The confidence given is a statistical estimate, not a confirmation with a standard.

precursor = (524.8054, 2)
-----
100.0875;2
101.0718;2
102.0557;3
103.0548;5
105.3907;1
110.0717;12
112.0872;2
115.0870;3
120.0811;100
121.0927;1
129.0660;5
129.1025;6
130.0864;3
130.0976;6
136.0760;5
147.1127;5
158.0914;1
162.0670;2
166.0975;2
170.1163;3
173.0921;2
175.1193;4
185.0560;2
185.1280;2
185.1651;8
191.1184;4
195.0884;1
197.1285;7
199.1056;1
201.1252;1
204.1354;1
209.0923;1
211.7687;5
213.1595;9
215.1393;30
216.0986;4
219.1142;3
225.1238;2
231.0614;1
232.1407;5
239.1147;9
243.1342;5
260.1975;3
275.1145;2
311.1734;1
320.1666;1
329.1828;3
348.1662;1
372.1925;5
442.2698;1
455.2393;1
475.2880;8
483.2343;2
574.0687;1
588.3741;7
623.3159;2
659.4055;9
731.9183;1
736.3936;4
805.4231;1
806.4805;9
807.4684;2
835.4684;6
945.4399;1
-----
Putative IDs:
1. EIFALSQLK [confident]
Precursor mass error: -0.2 ppm
Bonds covered: 6 of 8
Protein's organism: Bacillus subtilis
Observed mass: 1047.596 Da
Order taken from the database: E1-I2, S6-Q7
Annotation:
120.08,imm F
215.14,a2
659.41,y6
806.48,y7
475.29,y4
588.37,y5
129.10,y1-H2O
243.13,b2
372.19,b3-H2O
147.11,y1
191.12,int FA-CO
216.10,int SQ
102.06,a1
260.20,y2
130.09,y1-NH3
219.11,int FA
329.18,int LSQ
185.13,int AL
101.07,imm Q
225.12,b2-H2O
311.17,int LSQ-H2O
201.13,int LS
442.27,int LSQL

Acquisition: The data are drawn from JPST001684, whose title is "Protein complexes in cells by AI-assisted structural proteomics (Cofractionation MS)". Species of origin: Bacillus subtilis subsp. subtilis str. 168. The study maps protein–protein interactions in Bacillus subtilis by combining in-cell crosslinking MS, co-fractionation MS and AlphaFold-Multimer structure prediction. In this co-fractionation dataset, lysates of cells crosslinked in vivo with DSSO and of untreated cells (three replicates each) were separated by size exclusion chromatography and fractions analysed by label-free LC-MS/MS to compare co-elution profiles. Sample conditions: strain: 168. Proteins were subjected to digestion with trypsin. Instrument = Q Exactive.